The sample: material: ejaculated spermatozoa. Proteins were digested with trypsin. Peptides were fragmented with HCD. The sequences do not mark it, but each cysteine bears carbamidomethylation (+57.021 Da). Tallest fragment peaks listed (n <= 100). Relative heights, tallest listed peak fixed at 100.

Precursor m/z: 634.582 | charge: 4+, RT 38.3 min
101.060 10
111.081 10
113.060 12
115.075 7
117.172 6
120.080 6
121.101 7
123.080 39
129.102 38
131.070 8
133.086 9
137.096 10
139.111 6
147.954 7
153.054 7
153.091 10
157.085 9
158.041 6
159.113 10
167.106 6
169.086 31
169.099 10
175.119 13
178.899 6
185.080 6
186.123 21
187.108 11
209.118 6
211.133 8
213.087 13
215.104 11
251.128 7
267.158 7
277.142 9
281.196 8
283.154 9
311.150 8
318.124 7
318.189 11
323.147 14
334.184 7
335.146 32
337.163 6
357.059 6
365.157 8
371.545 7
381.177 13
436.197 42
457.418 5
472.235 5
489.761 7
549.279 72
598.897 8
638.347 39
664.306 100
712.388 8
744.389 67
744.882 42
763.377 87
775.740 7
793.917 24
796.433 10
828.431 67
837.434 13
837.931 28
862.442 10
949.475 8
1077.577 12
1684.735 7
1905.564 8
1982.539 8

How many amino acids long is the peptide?
It contains 23 residues.

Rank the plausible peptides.
GKLTGM(+15.99)AFRVPTPDVSVVDLTCR
Estimated probability: 0.99
Alternative assignments: none close

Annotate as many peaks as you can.
120.080 = imm F | 159.113 = int. VS-CO | 169.099 = b2-NH3 | 175.119 = y1 | 186.123 = b2 | 187.108 = int. VS | 213.087 = int. PD | 215.104 = int. DV | 281.196 = b3-H2O | 318.124 = y2-NH3 | 335.146 = y2 | 436.197 = y3 | 489.761 = b9^2 | 549.279 = y4 | 638.347 = b12^2 | 664.306 = y5 | 744.389 = b14^2 | 763.377 = y6 | 793.917 = b15^2 | 828.431 = b16-H2O^2 | 837.434 = b16^2 | 862.442 = y7 | 949.475 = y8 | 1077.577 = b10

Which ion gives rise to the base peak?
The peak at m/z 664.306 is assigned to y5, which represents the last 5 residues (DLTCR), charge 1+.